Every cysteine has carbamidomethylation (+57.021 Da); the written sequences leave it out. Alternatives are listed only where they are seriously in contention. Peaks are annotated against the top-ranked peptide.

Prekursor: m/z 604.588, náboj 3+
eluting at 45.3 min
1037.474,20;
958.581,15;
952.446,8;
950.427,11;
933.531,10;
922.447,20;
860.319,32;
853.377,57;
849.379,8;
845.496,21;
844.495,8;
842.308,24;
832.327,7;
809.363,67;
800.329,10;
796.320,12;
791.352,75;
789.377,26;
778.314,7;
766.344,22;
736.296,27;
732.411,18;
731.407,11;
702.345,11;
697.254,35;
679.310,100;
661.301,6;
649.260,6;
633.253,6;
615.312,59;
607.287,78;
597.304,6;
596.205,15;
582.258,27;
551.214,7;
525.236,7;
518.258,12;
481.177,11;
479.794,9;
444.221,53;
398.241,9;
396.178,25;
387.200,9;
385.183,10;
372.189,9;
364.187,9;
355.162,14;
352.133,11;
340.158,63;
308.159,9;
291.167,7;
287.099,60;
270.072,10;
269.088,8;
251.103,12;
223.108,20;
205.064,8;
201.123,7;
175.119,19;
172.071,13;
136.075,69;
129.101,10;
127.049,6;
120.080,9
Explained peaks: {"679.31": "y7", "136.08": "immonium Y", "340.16": "y7(2+)", "615.31": "y7-CH4SO", "853.38": "y9", "697.25": "b6", "860.32": "b7", "582.26": "y6", "789.38": "y9-CH4SO", "842.31": "b7-H2O", "766.34": "y8", "596.21": "b5", "796.32": "b7-CH4SO", "518.26": "y6-CH4SO", "481.18": "b4", "352.13": "b3", "702.35": "y8-CH4SO", "129.10": "y1-H2O", "120.08": "immonium F", "364.19": "int(TYV)", "308.16": "y7-CH4SO(2+)", "205.06": "b2", "952.45": "y10", "291.17": "y3", "832.33": "a7", "525.24": "y5", "661.30": "y7-H2O", "633.25": "b6-CH4SO"}
Peptide candidates:
- M[Oxidation]GFEDTYVSSPGSM[Oxidation]SGK [0.99]
Chemical formula: C75H114N18O30S2 | Bond coverage: 12 of 16 | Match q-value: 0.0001 | Source protein: Photosynthetic NDH subunit of subcomplex B 2, chloroplastic (KIW84_032995, A0A9D4XZ08) | Protein positions: 301-317 | Residues whose order the peaks leave open: M1-G2, S13-M14, S15-K17

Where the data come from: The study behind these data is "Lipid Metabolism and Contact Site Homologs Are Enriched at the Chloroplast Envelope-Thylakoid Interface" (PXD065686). Taxon: Lathyrus oleraceus. Sample conditions: material: chloroplast membrane fraction; extract: sucrose gradient membrane fraction, in-gel tryptic digest. For digestion, trypsin was used. MS instrument: Orbitrap Eclipse.